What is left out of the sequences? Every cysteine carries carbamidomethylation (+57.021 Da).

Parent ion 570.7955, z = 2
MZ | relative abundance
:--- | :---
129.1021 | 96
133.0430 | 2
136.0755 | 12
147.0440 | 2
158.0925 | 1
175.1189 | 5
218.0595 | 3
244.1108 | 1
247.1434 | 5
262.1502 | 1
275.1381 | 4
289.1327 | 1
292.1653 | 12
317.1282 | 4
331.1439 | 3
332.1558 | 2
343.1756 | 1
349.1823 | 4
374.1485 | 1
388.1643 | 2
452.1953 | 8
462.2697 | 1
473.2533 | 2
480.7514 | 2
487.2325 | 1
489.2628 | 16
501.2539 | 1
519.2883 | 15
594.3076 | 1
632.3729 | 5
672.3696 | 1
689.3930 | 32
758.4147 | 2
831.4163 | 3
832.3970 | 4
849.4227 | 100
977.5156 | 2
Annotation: 175.1189 [y1] | 262.1502 [y2] | 349.1823 [y3] | 462.2697 [y4] | 519.2883 [y5] | 632.3729 [y6] | 689.3930 [y7] | 849.4227 [y8] | 977.5156 [y9] | 489.2628 [y9 2+] | 292.1653 [b2] | 452.1953 [b3] | 158.0925 [y1-NH3] | 332.1558 [y3-NH3] | 672.3696 [y7-NH3] | 831.4163 [y8-H2O] | 832.3970 [y8-NH3] | 480.7514 [y9-NH3 2+] | 275.1381 [b2-NH3] | 218.0595 [internal CG] | 289.1327 [internal KC] | 331.1439 [internal CGL] | 388.1643 [internal CGLG] | 133.0430 [imm C(cam)] | 136.0755 [imm Y]
Best candidate: YKCGLGISSR
Reliability: 0.99
Mods: only the fixed ones; Formula: C48H81N15O15S; Monoisotopic mass: 1139.5757 Da; Mass error: +0.6 ppm; Share of listed intensity explained: 68%; Backbone bonds with an ion: 9 of 9; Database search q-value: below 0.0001; Observed mass: 1139.576 Da

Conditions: Digestion of the proteins employed trypsin. Acquisition was done on Orbitrap Exploris 480.